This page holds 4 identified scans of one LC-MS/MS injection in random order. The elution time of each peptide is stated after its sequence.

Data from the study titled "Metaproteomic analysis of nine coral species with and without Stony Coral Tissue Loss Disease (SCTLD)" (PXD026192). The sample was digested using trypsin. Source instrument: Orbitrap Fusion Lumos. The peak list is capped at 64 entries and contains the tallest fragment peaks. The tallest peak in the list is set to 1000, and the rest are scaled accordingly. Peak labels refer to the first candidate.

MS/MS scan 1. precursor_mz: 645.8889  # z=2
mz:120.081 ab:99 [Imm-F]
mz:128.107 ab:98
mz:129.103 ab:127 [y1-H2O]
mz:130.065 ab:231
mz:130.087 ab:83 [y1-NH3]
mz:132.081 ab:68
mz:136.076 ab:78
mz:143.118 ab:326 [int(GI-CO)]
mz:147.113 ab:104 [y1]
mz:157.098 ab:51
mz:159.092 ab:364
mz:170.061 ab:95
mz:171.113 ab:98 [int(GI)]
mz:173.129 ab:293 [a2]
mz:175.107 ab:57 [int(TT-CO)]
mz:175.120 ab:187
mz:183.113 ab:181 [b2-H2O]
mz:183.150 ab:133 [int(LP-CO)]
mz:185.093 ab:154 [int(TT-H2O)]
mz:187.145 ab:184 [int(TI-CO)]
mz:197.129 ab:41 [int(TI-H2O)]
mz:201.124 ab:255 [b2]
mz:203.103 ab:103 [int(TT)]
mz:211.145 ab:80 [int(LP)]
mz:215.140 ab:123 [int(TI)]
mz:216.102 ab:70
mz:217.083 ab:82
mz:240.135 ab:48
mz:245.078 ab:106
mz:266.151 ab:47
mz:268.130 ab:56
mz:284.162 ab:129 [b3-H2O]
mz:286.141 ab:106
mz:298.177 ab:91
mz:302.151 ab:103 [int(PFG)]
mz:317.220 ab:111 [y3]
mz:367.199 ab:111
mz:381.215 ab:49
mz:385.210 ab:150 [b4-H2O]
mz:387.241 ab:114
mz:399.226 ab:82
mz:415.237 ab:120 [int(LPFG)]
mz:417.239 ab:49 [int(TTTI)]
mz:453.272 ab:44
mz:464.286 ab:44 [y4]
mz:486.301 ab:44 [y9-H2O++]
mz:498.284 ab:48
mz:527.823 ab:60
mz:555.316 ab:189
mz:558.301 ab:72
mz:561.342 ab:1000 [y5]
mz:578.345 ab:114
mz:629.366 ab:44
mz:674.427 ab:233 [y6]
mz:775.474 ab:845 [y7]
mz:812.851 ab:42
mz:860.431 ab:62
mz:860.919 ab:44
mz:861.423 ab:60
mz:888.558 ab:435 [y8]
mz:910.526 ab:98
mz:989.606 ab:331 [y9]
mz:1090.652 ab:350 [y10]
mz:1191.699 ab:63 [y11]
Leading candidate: VTTTITLPFGIK
Match confidence: high
RT (min): 55.1

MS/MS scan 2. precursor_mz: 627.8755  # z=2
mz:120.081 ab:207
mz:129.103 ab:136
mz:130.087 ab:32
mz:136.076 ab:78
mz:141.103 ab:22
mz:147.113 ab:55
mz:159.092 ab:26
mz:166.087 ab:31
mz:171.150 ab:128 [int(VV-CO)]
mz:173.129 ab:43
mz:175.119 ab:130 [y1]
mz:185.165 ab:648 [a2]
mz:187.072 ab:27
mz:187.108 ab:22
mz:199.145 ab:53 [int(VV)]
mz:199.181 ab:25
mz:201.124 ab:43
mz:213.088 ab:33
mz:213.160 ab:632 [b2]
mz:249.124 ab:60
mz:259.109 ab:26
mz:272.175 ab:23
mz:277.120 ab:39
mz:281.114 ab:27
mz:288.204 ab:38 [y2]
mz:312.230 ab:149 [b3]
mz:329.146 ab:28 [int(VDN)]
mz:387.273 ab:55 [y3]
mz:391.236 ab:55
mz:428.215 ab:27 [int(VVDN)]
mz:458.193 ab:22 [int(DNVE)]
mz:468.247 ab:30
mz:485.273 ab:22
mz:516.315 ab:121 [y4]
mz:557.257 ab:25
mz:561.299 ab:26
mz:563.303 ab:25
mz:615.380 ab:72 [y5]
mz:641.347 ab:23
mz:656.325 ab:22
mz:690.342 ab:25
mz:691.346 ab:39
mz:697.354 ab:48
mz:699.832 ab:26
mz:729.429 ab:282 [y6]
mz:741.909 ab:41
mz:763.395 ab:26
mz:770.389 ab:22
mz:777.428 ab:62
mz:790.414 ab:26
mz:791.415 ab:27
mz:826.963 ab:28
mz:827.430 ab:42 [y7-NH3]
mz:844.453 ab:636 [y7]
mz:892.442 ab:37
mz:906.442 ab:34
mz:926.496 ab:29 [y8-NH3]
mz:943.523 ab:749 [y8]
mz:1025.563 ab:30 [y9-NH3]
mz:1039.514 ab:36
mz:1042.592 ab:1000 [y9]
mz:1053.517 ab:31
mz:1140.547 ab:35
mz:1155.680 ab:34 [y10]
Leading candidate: VIVVDNVEVIR
Match confidence: high
RT (min): 46.0

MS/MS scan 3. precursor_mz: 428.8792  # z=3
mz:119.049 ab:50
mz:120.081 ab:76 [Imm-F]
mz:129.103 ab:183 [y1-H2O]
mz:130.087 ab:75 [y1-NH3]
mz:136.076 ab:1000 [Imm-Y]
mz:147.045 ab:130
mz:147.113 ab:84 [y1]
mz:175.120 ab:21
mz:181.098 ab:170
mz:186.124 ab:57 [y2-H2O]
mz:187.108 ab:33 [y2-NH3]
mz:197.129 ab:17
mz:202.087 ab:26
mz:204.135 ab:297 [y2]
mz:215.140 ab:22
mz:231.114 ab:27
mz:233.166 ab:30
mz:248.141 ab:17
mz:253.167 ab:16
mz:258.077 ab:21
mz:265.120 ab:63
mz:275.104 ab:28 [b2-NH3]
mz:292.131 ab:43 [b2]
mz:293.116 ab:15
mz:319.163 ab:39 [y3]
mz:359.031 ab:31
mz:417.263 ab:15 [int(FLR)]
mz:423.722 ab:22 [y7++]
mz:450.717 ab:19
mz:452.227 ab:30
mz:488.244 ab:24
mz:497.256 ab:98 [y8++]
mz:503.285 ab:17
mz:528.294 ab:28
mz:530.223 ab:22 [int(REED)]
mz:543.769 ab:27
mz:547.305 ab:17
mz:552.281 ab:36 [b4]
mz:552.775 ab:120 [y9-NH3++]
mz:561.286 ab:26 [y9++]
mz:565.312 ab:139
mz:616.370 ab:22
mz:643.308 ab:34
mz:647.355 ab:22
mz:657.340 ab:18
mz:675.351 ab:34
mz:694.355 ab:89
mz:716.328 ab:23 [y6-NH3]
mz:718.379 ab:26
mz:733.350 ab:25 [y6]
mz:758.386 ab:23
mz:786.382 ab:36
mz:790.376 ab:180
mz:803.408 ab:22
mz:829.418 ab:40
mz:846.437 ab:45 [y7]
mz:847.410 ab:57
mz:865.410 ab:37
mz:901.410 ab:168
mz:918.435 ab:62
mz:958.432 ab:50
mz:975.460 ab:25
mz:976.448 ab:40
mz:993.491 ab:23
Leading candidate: YQFLREEDGK
Match confidence: high
RT (min): 29.1

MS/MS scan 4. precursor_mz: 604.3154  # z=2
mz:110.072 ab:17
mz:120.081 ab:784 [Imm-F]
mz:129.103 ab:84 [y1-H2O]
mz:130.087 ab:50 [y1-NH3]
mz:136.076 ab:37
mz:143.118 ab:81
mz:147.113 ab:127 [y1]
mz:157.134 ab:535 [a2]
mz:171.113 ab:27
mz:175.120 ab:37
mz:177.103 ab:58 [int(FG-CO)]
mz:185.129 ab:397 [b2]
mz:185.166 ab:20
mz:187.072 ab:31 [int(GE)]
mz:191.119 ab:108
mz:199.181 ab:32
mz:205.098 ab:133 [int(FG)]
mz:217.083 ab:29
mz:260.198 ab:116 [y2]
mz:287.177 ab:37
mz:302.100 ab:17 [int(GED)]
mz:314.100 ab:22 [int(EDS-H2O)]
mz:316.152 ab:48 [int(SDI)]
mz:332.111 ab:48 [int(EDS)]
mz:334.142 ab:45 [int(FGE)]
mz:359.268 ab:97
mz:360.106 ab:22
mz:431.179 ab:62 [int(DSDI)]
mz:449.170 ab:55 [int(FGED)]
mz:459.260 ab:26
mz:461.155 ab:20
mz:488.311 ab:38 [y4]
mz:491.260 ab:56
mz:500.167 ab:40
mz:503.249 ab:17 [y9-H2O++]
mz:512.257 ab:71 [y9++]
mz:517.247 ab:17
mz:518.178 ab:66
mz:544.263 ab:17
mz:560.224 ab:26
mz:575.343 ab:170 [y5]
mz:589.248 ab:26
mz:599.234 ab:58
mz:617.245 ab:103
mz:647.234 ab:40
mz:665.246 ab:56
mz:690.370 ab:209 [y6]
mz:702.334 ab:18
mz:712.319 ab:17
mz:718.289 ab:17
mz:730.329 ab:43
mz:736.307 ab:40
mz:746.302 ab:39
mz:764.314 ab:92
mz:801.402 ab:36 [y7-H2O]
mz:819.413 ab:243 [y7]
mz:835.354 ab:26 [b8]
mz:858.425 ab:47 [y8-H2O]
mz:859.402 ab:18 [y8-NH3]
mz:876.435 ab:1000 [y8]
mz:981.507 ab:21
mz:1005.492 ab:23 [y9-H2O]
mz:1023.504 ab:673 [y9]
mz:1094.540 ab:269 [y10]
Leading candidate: LAFGEDSDIIK
Match confidence: high
RT (min): 40.3